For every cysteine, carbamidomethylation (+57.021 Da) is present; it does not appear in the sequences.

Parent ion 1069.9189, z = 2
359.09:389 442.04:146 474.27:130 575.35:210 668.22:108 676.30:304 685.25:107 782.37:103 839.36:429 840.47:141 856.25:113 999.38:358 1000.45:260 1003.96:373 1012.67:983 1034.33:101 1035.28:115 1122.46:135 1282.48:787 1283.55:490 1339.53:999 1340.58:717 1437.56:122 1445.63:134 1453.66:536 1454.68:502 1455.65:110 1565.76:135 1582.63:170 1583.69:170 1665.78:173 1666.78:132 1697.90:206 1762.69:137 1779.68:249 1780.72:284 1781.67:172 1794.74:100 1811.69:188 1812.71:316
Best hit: NPDNDEN[+0.9840]GPWCYTTDPDK (confidence 0.65) / N[+0.9840]PDNDENGPWCYTTDPDK (confidence 0.10)
Explained peaks, assuming the first: 359.09 y3; 474.27 y4; 575.35 y5; 668.22 b6-NH3; 676.30 y6; 685.25 b6; 782.37 b7-H2O; 839.36 y7; 840.47 y7 13C; 999.38 y8; 1000.45 y8 13C; 1003.96 y17-H2O++; 1012.67 y17++; 1122.46 b10-H2O; 1282.48 y10; 1283.55 y10 13C; 1339.53 y11; 1340.58 y11 13C; 1437.56 y12-NH3; 1445.63 b12-H2O; 1565.76 y13-H2O; 1665.78 b14; 1666.78 b14 13C; 1762.69 b15-H2O; 1794.74 y15-H2O; 1812.71 y15

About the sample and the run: Enzymatic digestion was performed using trypsin. Spectra were recorded on LTQ Orbitrap Velos using CID fragmentation. The fragment scans are low resolution (about ±0.5 m/z).